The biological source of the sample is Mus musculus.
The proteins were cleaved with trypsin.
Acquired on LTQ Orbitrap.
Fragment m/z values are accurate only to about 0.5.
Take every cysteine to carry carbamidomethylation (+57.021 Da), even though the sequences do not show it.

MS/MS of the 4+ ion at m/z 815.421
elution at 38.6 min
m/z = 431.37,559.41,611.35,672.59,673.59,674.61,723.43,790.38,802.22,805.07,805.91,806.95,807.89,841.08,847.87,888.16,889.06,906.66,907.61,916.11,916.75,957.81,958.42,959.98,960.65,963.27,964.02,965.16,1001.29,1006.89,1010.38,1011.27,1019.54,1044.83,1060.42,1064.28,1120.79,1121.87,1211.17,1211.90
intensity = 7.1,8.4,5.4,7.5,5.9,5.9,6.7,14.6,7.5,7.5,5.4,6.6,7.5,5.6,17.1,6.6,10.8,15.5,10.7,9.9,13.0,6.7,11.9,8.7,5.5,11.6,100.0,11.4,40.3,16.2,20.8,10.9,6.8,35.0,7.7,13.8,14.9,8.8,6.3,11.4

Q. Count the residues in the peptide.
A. 30 amino acid residues.

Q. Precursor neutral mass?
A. With 1.00728 as the proton mass, (m/z − 1.00728) × 4 = 3257.655 Da.

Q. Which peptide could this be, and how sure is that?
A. KIEPELEGSSAVTSHDSSTNGLISFIKQQR
ID confidence: 0.99
Runners-up: none found

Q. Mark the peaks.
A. 431.37 is y_3; 559.41 is y_4; 672.59 is y_5; 841.08 is b_16(2+); 847.87 is y_15(2+); 906.66 is y_7; 907.61 is y_7 iso1; 916.11 is y_16(2+); 959.98 is y_17(2+); 1006.89 is y_28(3+); 1010.38 is y_18(2+); 1019.54 is y_8; 1064.28 is b_21(2+); 1120.79 is b_22(2+)

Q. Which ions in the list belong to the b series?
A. b16, b21 and b22.